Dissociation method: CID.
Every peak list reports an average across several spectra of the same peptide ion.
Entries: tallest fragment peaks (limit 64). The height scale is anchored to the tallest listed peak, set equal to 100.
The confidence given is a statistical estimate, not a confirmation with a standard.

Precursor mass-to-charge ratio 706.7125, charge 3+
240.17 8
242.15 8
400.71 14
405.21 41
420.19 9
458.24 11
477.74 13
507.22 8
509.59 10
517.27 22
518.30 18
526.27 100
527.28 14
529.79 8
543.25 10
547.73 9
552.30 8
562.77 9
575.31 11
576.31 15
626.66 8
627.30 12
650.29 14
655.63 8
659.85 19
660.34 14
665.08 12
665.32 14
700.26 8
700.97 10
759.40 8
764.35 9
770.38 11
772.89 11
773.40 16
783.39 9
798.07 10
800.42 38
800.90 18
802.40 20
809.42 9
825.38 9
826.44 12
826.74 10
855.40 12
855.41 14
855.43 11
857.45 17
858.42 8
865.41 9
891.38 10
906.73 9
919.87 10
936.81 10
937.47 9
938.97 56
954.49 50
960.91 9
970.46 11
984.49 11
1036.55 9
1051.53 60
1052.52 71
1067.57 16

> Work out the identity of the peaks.
627.30 is y5; 855.41 is y7 +LD; 477.74 is y8^2 +V; 1051.53 is y9 +P; 526.27 is y9^2; 659.85 is y12^2 +PGI; 800.90 is y15^2 +GPQ; 857.45 is y16^2 +L; 938.97 is y17^2 +Y; 242.15 is b2 +LQ; 405.21 is b3 +Y; 518.30 is b4 +L; 575.31 is b5 +G; 800.42 is b7 +PQ; 954.49 is b9 +PG; 1067.57 is b10 +I; 517.27 is y9-H2O^2; 783.39 is b7-NH3; 937.47 is b9-NH3; 660.34 is y12^2 isotope; 1052.52 is y9 isotope

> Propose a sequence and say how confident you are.
LQYLGPQPGIPVLDDEHVK (prob. 0.99)

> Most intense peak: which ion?
Peak at m/z 526.27, assigned y9^2: the last 9 residues (PVLDDEHVK), charge 2+.

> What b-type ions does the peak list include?
b2, b3, b4, b5, b7, b9 and b10.

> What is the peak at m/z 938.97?
m/z: 938.97 | Ion: y17^2 | Description: the last 17 residues (YLGPQPGIPVLDDEHVK), charge 2+